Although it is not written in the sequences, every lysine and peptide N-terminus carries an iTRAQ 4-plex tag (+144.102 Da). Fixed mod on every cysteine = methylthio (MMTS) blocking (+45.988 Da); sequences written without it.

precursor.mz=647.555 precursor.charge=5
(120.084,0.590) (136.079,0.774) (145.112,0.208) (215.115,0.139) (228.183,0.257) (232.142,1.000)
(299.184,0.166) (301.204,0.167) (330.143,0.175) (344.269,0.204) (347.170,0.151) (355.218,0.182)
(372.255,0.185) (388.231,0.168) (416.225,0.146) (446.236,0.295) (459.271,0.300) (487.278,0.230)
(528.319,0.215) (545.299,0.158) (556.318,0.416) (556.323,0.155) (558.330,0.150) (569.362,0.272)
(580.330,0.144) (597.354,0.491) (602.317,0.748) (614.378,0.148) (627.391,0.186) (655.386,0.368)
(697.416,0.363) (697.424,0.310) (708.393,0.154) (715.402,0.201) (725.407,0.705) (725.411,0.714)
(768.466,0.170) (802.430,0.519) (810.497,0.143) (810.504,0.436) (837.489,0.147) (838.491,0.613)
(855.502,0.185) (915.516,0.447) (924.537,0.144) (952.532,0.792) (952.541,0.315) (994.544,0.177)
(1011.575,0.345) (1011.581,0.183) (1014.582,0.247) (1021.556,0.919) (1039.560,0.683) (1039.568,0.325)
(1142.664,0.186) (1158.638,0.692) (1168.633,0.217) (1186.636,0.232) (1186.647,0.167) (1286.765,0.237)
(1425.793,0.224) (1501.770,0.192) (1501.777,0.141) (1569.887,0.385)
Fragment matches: {"y2": 232.142, "y3": 347.170, "y4": 446.236, "y5": 545.299, "y6": 602.317, "y7": 715.402, "y8": 802.430, "y9": 915.516, "y10": 1014.582, "y11": 1286.765, "y14": 1569.887, "b1": 301.204, "b4": 597.354, "b4^2": 299.184, "b5": 725.411, "b6": 838.491, "b7": 952.541, "b8": 1039.568, "b9": 1186.647, "b12": 1501.777, "y2-NH3": 215.115, "y3-NH3": 330.143, "b2-NH3": 355.218, "b4-NH3": 580.330, "b5-NH3": 708.393, "b8-H2O": 1021.556, "b9-H2O": 1168.633, "a4": 569.362, "a5": 697.416, "a6": 810.497, "a7": 924.537, "a8": 1011.575, "a9": 1158.638, "internal-PADK": 556.318, "internal-ADKV": 558.330, "internal-PADKV": 655.386, "internal-PADKVL": 768.466, "Imm-Y": 136.079}
Sequence: RAPQQLNSFLSDYPADKVLSLGVVDGR
Assignment confidence: very high, 99%
Molecular formula: C138[13C]6H233N39[15N]2O43
Calculated monoisotopic mass: 3232.7448 Da
Backbone bonds with an ion: 19 of 26
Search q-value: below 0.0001
Source protein: 5-methyltetrahydropteroyltriglutamate--homocysteine methyltransferase (metE, B5ELU7)
Position in protein: 292-318
Precursor neutral mass: 3232.739 Da

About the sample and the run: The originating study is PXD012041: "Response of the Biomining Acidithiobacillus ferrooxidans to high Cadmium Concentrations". Organism(s): Acidithiobacillus ferrooxidans ATCC 53993. Experimental condition: strain: ATCC 53993; material: cells; itraq mix: control (114), adapted to 100 mM CdSO4 (115), 60 min shock in 75 mM CdSO4 (116). Proteolytic enzyme: trypsin. Acquisition was done on TripleTOF 5600.